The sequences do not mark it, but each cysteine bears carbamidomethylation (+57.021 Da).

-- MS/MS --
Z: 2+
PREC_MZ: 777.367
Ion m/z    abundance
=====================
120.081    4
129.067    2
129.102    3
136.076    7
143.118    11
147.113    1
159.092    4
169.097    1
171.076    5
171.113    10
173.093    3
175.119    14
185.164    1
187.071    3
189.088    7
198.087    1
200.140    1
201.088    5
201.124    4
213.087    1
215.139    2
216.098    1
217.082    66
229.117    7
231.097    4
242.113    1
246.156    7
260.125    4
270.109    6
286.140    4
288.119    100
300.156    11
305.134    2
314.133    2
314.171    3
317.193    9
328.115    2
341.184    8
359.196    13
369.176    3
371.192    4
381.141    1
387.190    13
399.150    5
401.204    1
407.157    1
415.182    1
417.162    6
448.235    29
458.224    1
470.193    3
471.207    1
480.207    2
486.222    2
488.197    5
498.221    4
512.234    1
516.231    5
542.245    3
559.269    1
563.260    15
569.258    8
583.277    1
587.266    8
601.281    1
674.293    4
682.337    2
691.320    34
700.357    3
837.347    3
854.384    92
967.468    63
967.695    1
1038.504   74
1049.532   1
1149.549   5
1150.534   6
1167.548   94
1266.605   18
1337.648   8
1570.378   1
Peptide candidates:
1. TDAVEALYQDMAAR (confident)
Modifications: none
Matched intensity: 89%
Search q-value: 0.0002
Residues whose order the peaks leave open: T1-D2
Fragment annotation:
mz,ion
175.119,y1
246.156,y2
317.193,y3
448.235,y4
563.260,y5
691.320,y6
854.384,y7
967.468,y8
1038.504,y9
1167.548,y10
1266.605,y11
1337.648,y12
217.082,b2
288.119,b3
387.190,b4
516.231,b5
587.266,b6
700.357,b7
674.293,y6-NH3
270.109,b3-H2O
369.176,b4-H2O
498.221,b5-H2O
569.258,b6-H2O
682.337,b7-H2O
189.088,a2
260.125,a3
359.196,a4
559.269,a6
143.118,internal-AV-CO
171.113,internal-AV
173.093,internal-EA-CO
187.071,internal-DA
201.088,internal-EA
201.124,internal-VE-CO
229.117,internal-VE
286.140,internal-DAV
300.156,internal-AVE
314.171,internal-EAL
371.192,internal-AVEA
407.157,internal-YQD
415.182,internal-DAVE
136.076,immonium Y

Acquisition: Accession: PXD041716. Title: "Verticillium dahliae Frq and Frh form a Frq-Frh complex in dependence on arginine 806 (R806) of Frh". Derived from Verticillium dahliae JR2. Conditions of this sample: strain: JR2; material: mycelium; medium: simulated xylem medium; time: 2 days; extract: GFP pull-down eluate. Proteins were digested with trypsin. Source instrument: Q Exactive HF. Peaks come from MaxQuant's processed lists, in which most multiply charged fragments are given as 1+.